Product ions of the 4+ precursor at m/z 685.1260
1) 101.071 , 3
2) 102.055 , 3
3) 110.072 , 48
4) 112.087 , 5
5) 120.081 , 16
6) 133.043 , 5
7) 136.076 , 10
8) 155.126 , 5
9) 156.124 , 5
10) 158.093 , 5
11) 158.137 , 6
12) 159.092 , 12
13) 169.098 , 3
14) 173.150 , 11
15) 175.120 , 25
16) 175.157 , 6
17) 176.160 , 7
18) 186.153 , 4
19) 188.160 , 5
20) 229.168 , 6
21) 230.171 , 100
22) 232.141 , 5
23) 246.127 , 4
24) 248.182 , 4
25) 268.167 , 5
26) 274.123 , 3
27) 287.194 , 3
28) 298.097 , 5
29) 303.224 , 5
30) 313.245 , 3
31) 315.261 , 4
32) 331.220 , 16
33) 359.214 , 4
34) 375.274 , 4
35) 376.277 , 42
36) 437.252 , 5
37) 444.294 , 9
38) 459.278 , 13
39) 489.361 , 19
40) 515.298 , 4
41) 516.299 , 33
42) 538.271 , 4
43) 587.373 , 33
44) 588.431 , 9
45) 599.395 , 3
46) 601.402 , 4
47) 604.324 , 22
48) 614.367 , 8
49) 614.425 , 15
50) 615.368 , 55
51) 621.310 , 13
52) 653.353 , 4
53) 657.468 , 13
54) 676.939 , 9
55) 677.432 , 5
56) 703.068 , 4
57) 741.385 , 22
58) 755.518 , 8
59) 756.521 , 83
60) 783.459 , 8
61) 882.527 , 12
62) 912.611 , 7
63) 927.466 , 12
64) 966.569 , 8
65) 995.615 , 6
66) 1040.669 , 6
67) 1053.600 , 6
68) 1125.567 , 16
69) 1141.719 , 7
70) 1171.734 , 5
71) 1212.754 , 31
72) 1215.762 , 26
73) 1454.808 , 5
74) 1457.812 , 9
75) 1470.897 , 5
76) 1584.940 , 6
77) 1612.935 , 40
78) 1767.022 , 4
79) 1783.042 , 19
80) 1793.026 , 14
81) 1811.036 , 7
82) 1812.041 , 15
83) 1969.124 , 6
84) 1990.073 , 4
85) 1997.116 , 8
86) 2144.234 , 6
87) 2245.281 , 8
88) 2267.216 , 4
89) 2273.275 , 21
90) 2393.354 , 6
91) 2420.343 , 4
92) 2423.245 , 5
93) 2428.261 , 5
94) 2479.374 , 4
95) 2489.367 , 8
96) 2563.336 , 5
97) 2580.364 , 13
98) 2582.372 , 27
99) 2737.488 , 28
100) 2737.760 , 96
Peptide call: (tmt)-EFDK(tmt)K(tmt)YNPTWHC(cam)IVGR (confidence 99%)
Precursor mass error: -1.1 ppm; Explained intensity: 37%; Bonds covered: 9 of 15; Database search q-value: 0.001
Fragment annotation: 175.120: y1 | 232.141: y2 | 444.294: y4 | 604.324: y5 | 741.385: y6 | 927.466: y7 | 1125.567: y9 | 359.214: b1 | 621.310: b3 | 1612.935: b7 | 1811.036: b9 | 1997.116: b10 | 158.093: y1-NH3 | 1793.026: b9-H2O | 331.220: a1 | 1584.940: a7 | 1783.042: a9 | 1969.124: a10 | 2737.488: parent | 102.055: imm(E) | 110.072: imm(H) | 112.087: imm(R-NH3) | 120.081: imm(F) | 133.043: imm(C(cam)) | 136.076: imm(Y) | 159.092: imm(W) | 230.171: intact tag | 1812.041: b9 13C

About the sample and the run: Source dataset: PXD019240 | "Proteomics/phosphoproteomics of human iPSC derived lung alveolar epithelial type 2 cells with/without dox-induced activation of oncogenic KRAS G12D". Species sampled: Homo sapiens. The sample: strain: iPSC line with NKX2-1 GFP and SFTPC tdTomato reporters; material: iPSC-derived alveolar epithelial type 2 cells; genotype: doxycycline-inducible KRAS G12D in AAVS1; extract: whole proteome; tmt mix: doxycycline vs vehicle. Proteins were subjected to digestion with trypsin. Note that the instrument was Q Exactive HF-X. Charge deconvolution was applied to those fragments whose charge was readable.